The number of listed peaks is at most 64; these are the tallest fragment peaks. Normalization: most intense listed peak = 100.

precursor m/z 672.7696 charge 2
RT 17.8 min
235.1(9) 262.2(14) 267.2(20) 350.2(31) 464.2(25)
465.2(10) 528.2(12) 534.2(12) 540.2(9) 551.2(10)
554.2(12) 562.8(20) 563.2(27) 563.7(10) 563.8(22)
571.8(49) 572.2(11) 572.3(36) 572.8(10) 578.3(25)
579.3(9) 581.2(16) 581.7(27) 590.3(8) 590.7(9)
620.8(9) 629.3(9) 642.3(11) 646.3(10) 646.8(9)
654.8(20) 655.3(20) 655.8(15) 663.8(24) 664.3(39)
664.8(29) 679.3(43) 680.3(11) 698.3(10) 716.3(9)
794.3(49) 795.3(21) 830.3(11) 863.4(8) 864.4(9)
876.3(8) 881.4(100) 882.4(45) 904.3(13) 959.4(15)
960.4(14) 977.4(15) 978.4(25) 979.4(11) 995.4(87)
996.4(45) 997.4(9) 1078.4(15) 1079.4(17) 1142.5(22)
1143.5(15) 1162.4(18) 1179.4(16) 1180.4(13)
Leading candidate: SDFNSDTHSSTF
Confidence: confident
Error: -1.4 ppm
Matched intensity: 62%
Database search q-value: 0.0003
From protein: Glyceraldehyde-3-phosphate dehydrogenase (GAPDH, P04406)
Position in protein: 284-295
Species: Homo sapiens
Termini: one end was not made by the enzyme
Fragment ions: 267.2 [y(2)] | 350.2 [b(3)] | 464.2 [b(4)] | 465.2 [b(4) isotope] | 534.2 [b(5)-NH3] | 551.2 [b(5)] | 571.8 [y(10)++] | 578.3 [y(5)] | 579.3 [y(5) isotope] | 590.3 [b(11)++] | 629.3 [y(11)++] | 663.8 [precursor-H2O++] | 679.3 [y(6)] | 680.3 [y(6) isotope] | 794.3 [y(7)] | 795.3 [y(7) isotope] | 863.4 [y(8)-H2O] | 876.3 [a(8)] | 881.4 [y(8)] | 882.4 [y(8) isotope] | 904.3 [b(8)] | 977.4 [y(9)-H2O] | 978.4 [y(9)-NH3] | 979.4 [y(9)-NH3 isotope] | 995.4 [y(9)] | 996.4 [y(9) isotope] | 1078.4 [b(10)] | 1142.5 [y(10)] | 1143.5 [y(10) isotope] | 1162.4 [b(11)-NH3] | 1179.4 [b(11)] | 1180.4 [b(11) isotope]

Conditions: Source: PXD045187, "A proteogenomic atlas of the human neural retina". The origin of the sample is Homo sapiens. Proteogenomic atlas of the healthy human neural retina, combining long-read RNA sequencing, whole-genome sequencing and shotgun proteomics to find novel transcript and protein isoforms. Neural retina from three donors without visual impairment was digested with several proteases to maximise coverage and searched against a custom database of predicted novel open reading frames. Experimental condition: material: neural retina; clinical group: healthy (no visual impairment). The peptides result from digestion with chymotrypsin. Recorded on timsTOF Pro 2. Fragments were measured at unit resolution, so match them within 0.5 m/z.